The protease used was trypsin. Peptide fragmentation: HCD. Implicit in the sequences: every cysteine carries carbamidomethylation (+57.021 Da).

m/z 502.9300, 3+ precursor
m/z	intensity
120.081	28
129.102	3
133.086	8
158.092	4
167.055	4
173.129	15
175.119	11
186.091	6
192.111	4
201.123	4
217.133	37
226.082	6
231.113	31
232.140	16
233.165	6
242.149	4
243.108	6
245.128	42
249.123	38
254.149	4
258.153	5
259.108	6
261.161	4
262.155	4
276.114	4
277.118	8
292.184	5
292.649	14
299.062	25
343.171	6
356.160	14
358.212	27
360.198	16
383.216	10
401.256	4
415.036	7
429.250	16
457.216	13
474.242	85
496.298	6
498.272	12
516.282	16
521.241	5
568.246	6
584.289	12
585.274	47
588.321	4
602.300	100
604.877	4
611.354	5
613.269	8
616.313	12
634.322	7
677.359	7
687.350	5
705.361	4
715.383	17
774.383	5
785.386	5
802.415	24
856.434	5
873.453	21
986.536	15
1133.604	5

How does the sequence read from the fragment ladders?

Taking the precursor at m/z 502.9300 with its charge of 3+, we get a neutral mass of 1505.768 Da.

y series, reading in from the C-terminus, initial value water plus a proton (19.018):
y1 175.119: +156.101 = R
y2 232.140: +57.021 = G
y3 360.198: +128.058 = Q
y4 474.242: +114.044 = N
y5 602.300: +128.058 = Q
y6 715.383: +113.083 = L/I
y7 802.415: +87.032 = S
y8 873.453: +71.038 = A
y9 986.536: +113.083 = L/I
y10 1133.604: +147.068 = F
From the end of the y ladder to the whole peptide (MH+): 373.17 = an unread stretch

b ions: N-terminus first, starting mass one proton (1.007):
b2 277.118: +276.111 = maybe E + F; order not shown
b4 521.241: +244.123 = maybe F + P, or L/I + M; order not shown
b5 634.322: +113.081 = L/I
b6 705.361: +71.039 = A

Between the cleavages of b 277.118 and y 1133.604, by the precursor mass: 97.06 = P

From these steps alone: [276.111]PFLASLQNQGR. L stands for leucine or isoleucine, which have the same mass.

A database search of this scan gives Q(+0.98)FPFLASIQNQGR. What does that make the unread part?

- Q(+0.98)F: calculated 276.111, observed 276.111
Calculated mass 1505.763 Da; observed 1505.768 Da.

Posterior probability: 99%
Ion assignments: y5 = 602.30 | y4 = 474.24 | y5-NH3 = 585.27 | FP internal = 245.13 | a2 = 249.12 | FP-CO internal = 217.13 | imm(F) = 120.08 | PFL internal = 358.21 | y7 = 802.42 | y8 = 873.45 | y6 = 715.38 | y3 = 360.20 | PFLAS internal = 516.28 | PFLA internal = 429.25 | y2 = 232.14 | y9 = 986.54 | SI-CO internal = 173.13 | b3-H2O = 356.16 | y4-NH3 = 457.22 | b5-H2O = 616.31 | y1 = 175.12 | b2 = 277.12 | b5 = 634.32 | b2-H2O = 259.11 | FL-CO internal = 233.17 | y3-NH3 = 343.17 | QN internal = 243.11 | b6-H2O = 687.35 | b7-H2O = 774.38 | y7-NH3 = 785.39 | y10 = 1133.60 | y8-NH3 = 856.43 | b4 = 521.24 | FL internal = 261.16 | y1-NH3 = 158.09 | SI internal = 201.12 | b6 = 705.36 | IQ internal = 242.15